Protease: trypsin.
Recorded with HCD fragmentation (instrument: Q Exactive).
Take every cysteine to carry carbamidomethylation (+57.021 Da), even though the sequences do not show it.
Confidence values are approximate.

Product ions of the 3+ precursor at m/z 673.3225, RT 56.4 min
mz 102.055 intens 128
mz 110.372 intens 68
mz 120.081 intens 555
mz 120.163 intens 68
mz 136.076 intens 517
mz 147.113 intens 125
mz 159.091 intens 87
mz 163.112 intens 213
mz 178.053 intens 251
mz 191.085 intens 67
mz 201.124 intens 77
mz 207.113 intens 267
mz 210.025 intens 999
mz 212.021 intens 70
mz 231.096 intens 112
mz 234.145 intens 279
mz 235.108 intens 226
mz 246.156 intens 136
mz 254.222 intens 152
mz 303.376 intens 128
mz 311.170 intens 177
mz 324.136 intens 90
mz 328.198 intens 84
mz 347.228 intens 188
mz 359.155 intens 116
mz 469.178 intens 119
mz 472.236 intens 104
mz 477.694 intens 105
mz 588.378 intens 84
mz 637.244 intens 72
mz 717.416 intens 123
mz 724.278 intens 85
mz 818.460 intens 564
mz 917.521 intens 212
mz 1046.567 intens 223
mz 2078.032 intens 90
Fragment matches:
- Imm-E, 102.055
- Imm-F, 120.081
- Imm-Y, 136.076
- y1, 147.113
- internal-VT, 201.124
- a2, 207.113
- internal-TE, 231.096
- y2, 234.145
- b2, 235.108
- y3, 347.228
- internal-TEQ, 359.155
- y5, 588.378
- y6, 717.416
- b7, 724.278
- y7, 818.460
- y8, 917.521
- y9, 1046.567
Candidates, best first:
1) YASCAGNFTEVTEQLLSK, high, 99%
Mass error: -0.3 ppm
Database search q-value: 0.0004
Neutral mass: 2016.946 Da
Residues the ladder does not order: Y1-A2, S3-N7, F8-T9, Q14-L15